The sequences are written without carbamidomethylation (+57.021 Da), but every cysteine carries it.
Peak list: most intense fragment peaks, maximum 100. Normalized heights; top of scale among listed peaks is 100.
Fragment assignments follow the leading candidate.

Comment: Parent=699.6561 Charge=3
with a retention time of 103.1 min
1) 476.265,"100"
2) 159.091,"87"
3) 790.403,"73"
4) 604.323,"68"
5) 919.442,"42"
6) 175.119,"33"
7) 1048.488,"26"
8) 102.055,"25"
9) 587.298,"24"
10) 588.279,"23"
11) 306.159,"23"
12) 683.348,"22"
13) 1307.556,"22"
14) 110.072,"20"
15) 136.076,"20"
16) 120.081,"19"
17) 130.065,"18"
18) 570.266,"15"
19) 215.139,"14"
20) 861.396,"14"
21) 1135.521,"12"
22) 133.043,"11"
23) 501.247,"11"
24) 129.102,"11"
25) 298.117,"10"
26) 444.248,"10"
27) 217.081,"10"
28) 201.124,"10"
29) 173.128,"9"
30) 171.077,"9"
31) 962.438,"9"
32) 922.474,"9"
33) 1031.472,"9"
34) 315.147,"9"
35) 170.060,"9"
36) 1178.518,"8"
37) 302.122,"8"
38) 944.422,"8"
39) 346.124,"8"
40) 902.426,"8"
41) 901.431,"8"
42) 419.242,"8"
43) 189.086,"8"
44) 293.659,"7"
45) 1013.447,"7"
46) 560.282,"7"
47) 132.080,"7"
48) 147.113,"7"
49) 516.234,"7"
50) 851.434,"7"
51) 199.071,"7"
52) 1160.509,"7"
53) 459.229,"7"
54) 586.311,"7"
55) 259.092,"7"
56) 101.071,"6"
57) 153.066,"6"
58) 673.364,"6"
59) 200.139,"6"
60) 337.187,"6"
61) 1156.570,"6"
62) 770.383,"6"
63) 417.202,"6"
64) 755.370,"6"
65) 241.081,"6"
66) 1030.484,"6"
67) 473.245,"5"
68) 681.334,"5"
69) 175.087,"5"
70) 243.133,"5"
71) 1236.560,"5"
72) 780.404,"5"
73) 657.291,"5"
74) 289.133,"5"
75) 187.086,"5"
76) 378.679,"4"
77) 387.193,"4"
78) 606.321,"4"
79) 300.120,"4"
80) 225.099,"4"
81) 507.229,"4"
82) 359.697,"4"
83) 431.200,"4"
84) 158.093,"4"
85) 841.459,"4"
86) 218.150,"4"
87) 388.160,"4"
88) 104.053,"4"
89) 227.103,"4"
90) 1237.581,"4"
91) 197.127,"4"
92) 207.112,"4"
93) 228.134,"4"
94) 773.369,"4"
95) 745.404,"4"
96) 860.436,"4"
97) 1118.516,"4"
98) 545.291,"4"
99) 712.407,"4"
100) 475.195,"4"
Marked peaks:
476.265 y4+
159.091 immonium W
790.403 y6+
604.323 y5+
919.442 y7+
175.119 y1+
1048.488 y8+
102.055 immonium E
587.298 y5-NH3+
588.279 b5+
306.159 y2+
683.348 b6-H2O+
1307.556 b11+
110.072 immonium H
136.076 immonium Y
570.266 b5-H2O+
861.396 b7+
1135.521 y9+
133.043 immonium C(cam)
501.247 b4+
217.081 int SE
201.124 b2+
173.128 a2+
171.077 int TS-H2O
962.438 b8+
315.147 int WQ
1178.518 b10+
944.422 b8-H2O+
346.124 int SEE
902.426 y7-NH3+
901.431 y7-H2O+
419.242 y3+
189.086 int TS
560.282 a5+
516.234 b9-H2O++
199.071 int SE-H2O
1160.509 b10-H2O+
259.092 int EE
101.071 immonium Q
241.081 int EE-H2O
1030.484 y8-H2O+
1236.560 y10+
289.133 y2-NH3+
387.193 y6-NH3++
225.099 int HS
431.200 b7++
158.093 y1-NH3+
388.160 int SYH
104.053 immonium M
773.369 y6-NH3+
475.195 int SYHS
Leading candidate: LSYHSICTSEEWQGLMR
P(correct): 99%
Lower-ranked matches: -
Bond coverage: 13 of 16
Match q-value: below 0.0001
Observed mass: 2095.946 Da
Stretches of unproven order: L1-S2, Y3-H4, I6-C7

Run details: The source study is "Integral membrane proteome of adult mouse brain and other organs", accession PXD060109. This one is from Mus musculus. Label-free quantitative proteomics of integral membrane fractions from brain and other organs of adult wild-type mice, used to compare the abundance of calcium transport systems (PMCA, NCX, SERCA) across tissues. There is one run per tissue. Sample conditions: genotype: wild type; material: forebrain; extract: integral membrane fraction (carbonate-extracted); time: adult. The proteins underwent trypsin digestion.